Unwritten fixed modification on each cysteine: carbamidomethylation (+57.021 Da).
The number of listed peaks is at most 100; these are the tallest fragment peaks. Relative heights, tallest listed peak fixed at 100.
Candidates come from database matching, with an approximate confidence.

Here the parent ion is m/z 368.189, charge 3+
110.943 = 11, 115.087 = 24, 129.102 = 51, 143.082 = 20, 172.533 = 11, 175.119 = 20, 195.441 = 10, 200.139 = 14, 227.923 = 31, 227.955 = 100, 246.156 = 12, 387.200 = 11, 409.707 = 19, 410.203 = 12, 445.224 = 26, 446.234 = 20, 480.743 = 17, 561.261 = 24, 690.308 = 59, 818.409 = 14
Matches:
* AAAAKEDAEAR: secure
PTMs: none; Elemental formula: C44H75N15O18; Explained intensity: 53%; Backbone bonds with an ion: 8 of 10; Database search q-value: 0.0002; Protein match: Hepatoma-derived growth factor isoform X1 (Hdgf, A0AAX6S8T0); Measured neutral mass: 1101.545 Da
Explained peaks:
175.119 → y1
246.156 → y2
446.234 → y4
561.261 → y5
690.308 → y6
818.409 → y7
409.707 → y7++
445.224 → y8++
480.743 → y9++
143.082 → b2
115.087 → a2
200.139 → internal-AK

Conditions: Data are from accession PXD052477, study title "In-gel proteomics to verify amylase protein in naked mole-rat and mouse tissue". The study's record names Mus musculus and Heterocephalus glaber. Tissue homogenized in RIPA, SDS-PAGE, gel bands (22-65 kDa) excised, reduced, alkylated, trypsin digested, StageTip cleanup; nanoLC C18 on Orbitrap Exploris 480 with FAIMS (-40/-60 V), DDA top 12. Conditions of this sample: extract: in-gel tryptic digest. The sample was digested using trypsin. Acquisition details: instrument Orbitrap Exploris 480, fragmentation HCD.